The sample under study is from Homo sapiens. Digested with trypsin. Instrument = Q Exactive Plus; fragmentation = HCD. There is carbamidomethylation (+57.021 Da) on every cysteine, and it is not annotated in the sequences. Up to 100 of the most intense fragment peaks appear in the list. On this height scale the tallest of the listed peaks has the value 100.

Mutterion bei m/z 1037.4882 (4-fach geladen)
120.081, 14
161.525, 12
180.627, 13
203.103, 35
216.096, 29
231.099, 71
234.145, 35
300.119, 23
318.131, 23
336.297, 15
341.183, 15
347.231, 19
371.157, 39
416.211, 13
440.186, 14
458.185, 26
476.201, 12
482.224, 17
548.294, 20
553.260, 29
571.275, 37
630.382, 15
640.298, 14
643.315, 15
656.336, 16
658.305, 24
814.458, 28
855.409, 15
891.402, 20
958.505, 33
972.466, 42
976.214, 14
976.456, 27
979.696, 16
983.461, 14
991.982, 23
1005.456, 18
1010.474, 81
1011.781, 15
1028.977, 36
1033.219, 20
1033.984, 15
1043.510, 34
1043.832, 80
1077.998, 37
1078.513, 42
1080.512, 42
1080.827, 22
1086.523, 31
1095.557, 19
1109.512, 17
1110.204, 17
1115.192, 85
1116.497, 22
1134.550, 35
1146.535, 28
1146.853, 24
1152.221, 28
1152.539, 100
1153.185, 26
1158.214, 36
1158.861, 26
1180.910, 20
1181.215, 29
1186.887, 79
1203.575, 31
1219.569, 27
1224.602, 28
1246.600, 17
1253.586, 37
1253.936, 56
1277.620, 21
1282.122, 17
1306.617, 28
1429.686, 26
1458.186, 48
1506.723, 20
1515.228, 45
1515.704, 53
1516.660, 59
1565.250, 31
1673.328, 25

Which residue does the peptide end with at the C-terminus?
Residue: lysine (K).

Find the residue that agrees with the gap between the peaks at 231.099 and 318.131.
Gap of 87.032 observed, consistent with residue mass 87.032 for serine (S).

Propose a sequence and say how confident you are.
TESASLSQSQVN[Deamidated]GFFASHLGDQTWQESQHGSPSPSVISK
Reliability: 0.90
Lower-ranked matches: TESASLSQSQVNGFFASHLGDQTWQESQHGSPSPSVISK selected as M+1 (0.05)

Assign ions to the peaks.
120.081 is imm(F) | 203.103 is a2 | 216.096 is int(SQ) | 231.099 is b2 | 234.145 is y2 | 300.119 is b3-18 | 318.131 is b3 | 347.231 is y3 | 371.157 is b4-18 | 416.211 is int(SLSQ) | 458.185 is b5-18 | 476.201 is b5 | 548.294 is y11^2 | 571.275 is b6-18 | 630.382 is y6 | 658.305 is b7-18 | 814.458 is y8 | 891.402 is b9 | 958.505 is y10 | 983.461 is y18-17^2 | 991.982 is y18^2 | 1010.474 is y28^3 | 1033.219 is parent-17^4 | 1043.510 is y29^3 | 1077.998 is y20^2 | 1115.192 is y31^3 | 1134.550 is y21^2 | 1186.887 is y33^3 | 1224.602 is y34^3 | 1246.600 is y23^2 | 1253.586 is y35^3 | 1282.122 is y24^2 | 1515.228 is y28^2